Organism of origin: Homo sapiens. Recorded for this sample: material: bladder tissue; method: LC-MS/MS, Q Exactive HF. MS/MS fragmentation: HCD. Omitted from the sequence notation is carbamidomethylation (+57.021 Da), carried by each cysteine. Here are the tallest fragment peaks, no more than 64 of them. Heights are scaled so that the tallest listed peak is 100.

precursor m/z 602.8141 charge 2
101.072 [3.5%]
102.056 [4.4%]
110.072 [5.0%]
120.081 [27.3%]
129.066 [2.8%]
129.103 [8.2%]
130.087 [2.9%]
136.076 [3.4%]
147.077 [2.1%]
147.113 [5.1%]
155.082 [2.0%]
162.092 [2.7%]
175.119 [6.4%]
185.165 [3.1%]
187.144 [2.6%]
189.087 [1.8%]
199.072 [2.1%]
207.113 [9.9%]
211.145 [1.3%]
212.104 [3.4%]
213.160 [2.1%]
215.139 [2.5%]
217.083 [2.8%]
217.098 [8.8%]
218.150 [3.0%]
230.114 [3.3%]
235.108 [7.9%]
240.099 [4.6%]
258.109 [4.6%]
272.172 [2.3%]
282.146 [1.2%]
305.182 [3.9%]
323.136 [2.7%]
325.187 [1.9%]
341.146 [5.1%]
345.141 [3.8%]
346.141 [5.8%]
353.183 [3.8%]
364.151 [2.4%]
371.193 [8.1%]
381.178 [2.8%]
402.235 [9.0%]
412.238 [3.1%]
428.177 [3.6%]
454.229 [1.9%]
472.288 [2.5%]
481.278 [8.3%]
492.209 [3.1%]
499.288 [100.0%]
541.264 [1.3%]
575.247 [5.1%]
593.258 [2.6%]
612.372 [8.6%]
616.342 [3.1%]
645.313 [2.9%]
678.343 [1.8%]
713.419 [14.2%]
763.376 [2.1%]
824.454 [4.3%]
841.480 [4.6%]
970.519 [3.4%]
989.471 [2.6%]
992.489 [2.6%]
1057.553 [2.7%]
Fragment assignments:
mz,ion
147.113,y1
218.150,y2
305.182,y3
402.235,y4
499.288,y5
612.372,y6
713.419,y7
841.480,y8
970.519,y9
1057.553,y10
235.108,b2
364.151,b3
492.209,b4
593.258,b5
129.103,y1-H2O
130.087,y1-NH3
481.278,y5-H2O
824.454,y8-NH3
412.238,y8-H2O++
217.098,b2-H2O
346.141,b3-H2O
575.247,b5-H2O
207.113,a2
187.144,internal TI-CO
189.087,internal SE-CO
199.072,internal SE-H2O
211.145,internal IP
212.104,internal QT-H2O
215.139,internal TI
217.083,internal SE
230.114,internal QT
240.099,internal EQ-H2O
258.109,internal EQ
282.146,internal PPS
345.141,internal SEQ
353.183,internal PPSA
101.072,imm(Q)
102.056,imm(E)
120.081,imm(F)
Interpretation: FSEQTIPPSAK [confident, 99%]
Chemical formula: C54H85N13O18; Calculated monoisotopic mass: 1203.6136 Da; Mass error: +0.1 ppm; Backbone bonds with an ion: 10 of 10; From protein: Isocitrate dehydrogenase [NAD] subunit gamma, mitochondrial (IDH3G, P51553); Taxon: Homo sapiens; Precursor neutral mass: 1203.614 Da